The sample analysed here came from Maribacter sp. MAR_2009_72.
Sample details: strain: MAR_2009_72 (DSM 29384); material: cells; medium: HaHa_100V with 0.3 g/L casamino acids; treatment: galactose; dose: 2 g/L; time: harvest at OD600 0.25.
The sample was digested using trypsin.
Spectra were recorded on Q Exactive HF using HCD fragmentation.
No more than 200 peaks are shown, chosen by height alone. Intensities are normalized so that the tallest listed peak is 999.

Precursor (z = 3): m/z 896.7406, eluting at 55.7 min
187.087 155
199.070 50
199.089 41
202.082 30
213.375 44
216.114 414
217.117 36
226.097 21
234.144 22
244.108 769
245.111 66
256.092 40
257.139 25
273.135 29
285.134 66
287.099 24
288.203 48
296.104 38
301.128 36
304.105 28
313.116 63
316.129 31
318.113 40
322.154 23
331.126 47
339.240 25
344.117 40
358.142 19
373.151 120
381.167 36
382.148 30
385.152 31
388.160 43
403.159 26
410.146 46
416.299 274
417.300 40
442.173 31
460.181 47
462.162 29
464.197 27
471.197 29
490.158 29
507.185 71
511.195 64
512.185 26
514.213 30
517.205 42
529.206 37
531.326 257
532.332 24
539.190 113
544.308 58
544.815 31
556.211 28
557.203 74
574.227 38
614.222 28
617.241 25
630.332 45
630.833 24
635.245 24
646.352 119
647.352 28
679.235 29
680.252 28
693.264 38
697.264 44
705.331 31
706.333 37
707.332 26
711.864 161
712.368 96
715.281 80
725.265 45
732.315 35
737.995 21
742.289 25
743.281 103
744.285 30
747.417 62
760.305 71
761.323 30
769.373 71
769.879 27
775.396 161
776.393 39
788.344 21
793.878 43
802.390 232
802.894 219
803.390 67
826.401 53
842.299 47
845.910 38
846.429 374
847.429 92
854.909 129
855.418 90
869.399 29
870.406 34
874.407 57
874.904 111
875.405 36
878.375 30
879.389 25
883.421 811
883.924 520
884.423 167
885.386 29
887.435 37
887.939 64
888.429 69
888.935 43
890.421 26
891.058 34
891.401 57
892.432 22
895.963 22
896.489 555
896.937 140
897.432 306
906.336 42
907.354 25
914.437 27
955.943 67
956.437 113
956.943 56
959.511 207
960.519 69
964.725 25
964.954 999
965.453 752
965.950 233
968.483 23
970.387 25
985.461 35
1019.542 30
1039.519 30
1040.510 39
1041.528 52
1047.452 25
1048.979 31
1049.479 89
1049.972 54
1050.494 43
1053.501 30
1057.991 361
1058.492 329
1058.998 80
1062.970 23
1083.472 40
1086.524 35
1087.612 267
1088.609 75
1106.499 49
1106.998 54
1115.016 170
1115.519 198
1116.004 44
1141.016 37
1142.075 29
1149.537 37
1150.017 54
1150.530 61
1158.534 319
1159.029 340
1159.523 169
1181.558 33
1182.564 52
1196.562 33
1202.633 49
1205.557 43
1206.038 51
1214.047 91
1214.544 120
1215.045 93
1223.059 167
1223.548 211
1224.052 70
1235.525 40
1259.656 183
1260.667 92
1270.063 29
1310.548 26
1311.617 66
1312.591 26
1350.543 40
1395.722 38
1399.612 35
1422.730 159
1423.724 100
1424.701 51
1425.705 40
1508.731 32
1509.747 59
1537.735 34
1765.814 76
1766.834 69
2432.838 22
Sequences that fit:
1) GWESNWYGGNDYGDKLAEDDKIR: 99%
Precursor mass error: +4.1 ppm | Explained intensity: 69% | Bond coverage: 20 of 22 | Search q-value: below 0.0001 | Order taken from the database: G1-W2, I22-R23
Ions assigned: 288.20 is y2 | 416.30 is y3 | 531.33 is y4 | 646.35 is y5 | 775.40 is y6 | 846.43 is y7 | 959.51 is y8 | 1087.61 is y9 | 544.31 is y9 2+ | 1202.63 is y10 | 1259.66 is y11 | 630.33 is y11 2+ | 1422.73 is y12 | 711.86 is y12 2+ | 1537.74 is y13 | 769.37 is y13 2+ | 826.40 is y14 2+ | 854.91 is y15 2+ | 1765.81 is y16 | 883.42 is y16 2+ | 964.95 is y17 2+ | 1057.99 is y18 2+ | 1115.02 is y19 2+ | 1158.53 is y20 2+ | 1223.06 is y21 2+ | 244.11 is b2 | 373.15 is b3 | 460.18 is b4 | 574.23 is b5 | 760.31 is b6 | 845.91 is y15-H2O 2+ | 874.41 is y16-H2O 2+ | 874.90 is y16-NH3 2+ | 955.94 is y17-H2O 2+ | 956.44 is y17-NH3 2+ | 1048.98 is y18-H2O 2+ | 1049.48 is y18-NH3 2+ | 1106.50 is y19-NH3 2+ | 1149.54 is y20-H2O 2+ | 1150.02 is y20-NH3 2+ | 1214.05 is y21-H2O 2+ | 226.10 is b2-H2O | 442.17 is b4-H2O | 556.21 is b5-H2O | 557.20 is b5-NH3 | 742.29 is b6-H2O | 743.28 is b6-NH3 | 906.34 is b7-NH3 | 216.11 is a2 | 732.32 is a6 | 891.06 is prec-NH3 3+ | 202.08 is SN internal | 273.14 is NW-CO internal | 287.10 is GND internal | 301.13 is NW internal | 313.12 is ESN-H2O internal | 316.13 is WE internal | 331.13 is ESN internal | 385.15 is WES-H2O internal | 388.16 is SNW internal | 403.16 is WES internal | 517.21 is WESN internal | 217.12 is a2 iso1 | 245.11 is b2 iso1 | 417.30 is y3 iso1 | 532.33 is y4 iso1 | 544.82 is y9 2+ iso1 | 630.83 is y11 2+ iso1 | 647.35 is y5 iso1 | 712.37 is y12 2+ iso1 | 744.29 is b6-NH3 iso1 | 769.88 is y13 2+ iso1 | 776.39 is y6 iso1 | 847.43 is y7 iso1 | 875.41 is y16-NH3 2+ iso1 | 883.92 is y16 2+ iso1 | 884.42 is y16 2+ iso2 | 956.94 is y17-NH3 2+ iso1 | 960.52 is y8 iso1 | 965.45 is y17 2+ iso1 | 965.95 is y17 2+ iso2 | 1049.97 is y18-NH3 2+ iso1 | 1058.49 is y18 2+ iso1 | 1059.00 is y18 2+ iso2 | 1088.61 is y9 iso1 | 1107.00 is y19-NH3 2+ iso1 | 1115.52 is y19 2+ iso1 | 1159.03 is y20 2+ iso1 | 1159.52 is y20 2+ iso2 | 1214.54 is y21-H2O 2+ iso1 | 1215.05 is y21-H2O 2+ iso2 | 1260.67 is y11 iso1 | 1423.72 is y12 iso1